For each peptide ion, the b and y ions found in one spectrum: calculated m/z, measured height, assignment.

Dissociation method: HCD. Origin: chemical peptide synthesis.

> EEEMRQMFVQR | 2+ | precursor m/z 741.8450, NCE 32
(175.119 65) "y1",
(259.092 13) "b2",
(303.178 16) "y2",
(388.135 11) "b3",
(402.171 2) "b6 2+",
(402.246 15) "y3",
(467.691 2) "b7 2+",
(482.761 4) "y7 2+",
(541.226 4) "b8 2+",
(548.281 100) "y8 2+",
(549.314 21) "y4",
(612.802 56) "y9 2+",
(675.277 12) "b5",
(677.324 49) "y10 2+",
(680.355 23) "y5",
(803.335 6) "b6",
(808.413 34) "y6",
(934.376 12) "b7",
(1081.444 18) "b8",
(1180.513 22) "b9",
(1308.571 23) "b10"

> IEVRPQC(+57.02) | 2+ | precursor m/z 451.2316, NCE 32
(179.048 11) "y1",
(243.134 22) "b2",
(404.160 19) "y3",
(498.303 5) "b4",
(560.261 16) "y4",
(659.329 100) "y5",
(723.415 6) "b6",
(788.372 91) "y6"

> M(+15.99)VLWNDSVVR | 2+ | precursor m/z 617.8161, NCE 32
(175.119 11) "y1",
(247.111 50) "b2",
(274.187 5) "y2",
(360.195 53) "b3",
(373.256 2) "y3",
(438.222 2) "y7 2+",
(460.288 22) "y4",
(494.764 2) "y8 2+",
(546.274 3) "b4",
(575.315 12) "y5",
(689.358 49) "y6",
(875.437 100) "y7",
(988.521 90) "y8",
(1087.589 6) "y9"

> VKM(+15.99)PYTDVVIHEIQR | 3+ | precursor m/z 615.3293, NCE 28
(175.119 11) "y1",
(228.171 34) "b2",
(303.178 3) "y2",
(341.685 12) "y5 2+",
(375.206 15) "b3",
(398.227 7) "y6 2+",
(416.262 7) "y3",
(475.736 2) "b8 2+",
(497.296 9) "y8 2+",
(525.270 3) "b9 2+",
(545.304 17) "y4",
(605.333 11) "y10 2+",
(650.342 3) "b11 2+",
(682.363 27) "y5",
(686.865 7) "y11 2+",
(714.863 3) "b12 2+",
(735.391 100) "y12 2+",
(771.405 2) "b13 2+",
(795.447 17) "y6",
(808.909 50) "y13 2+",
(851.397 7) "b7",
(872.956 4) "y14 2+",
(894.516 9) "y7",
(950.465 6) "b8",
(1049.534 5) "b9",
(1209.659 6) "y10"

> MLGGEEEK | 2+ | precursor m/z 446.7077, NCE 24
(245.132 20) "b2",
(276.155 4) "y2",
(302.153 1) "b3",
(381.187 3) "y7 2+",
(405.198 1) "y3",
(591.262 3) "y5",
(648.284 100) "y6",
(761.368 30) "y7"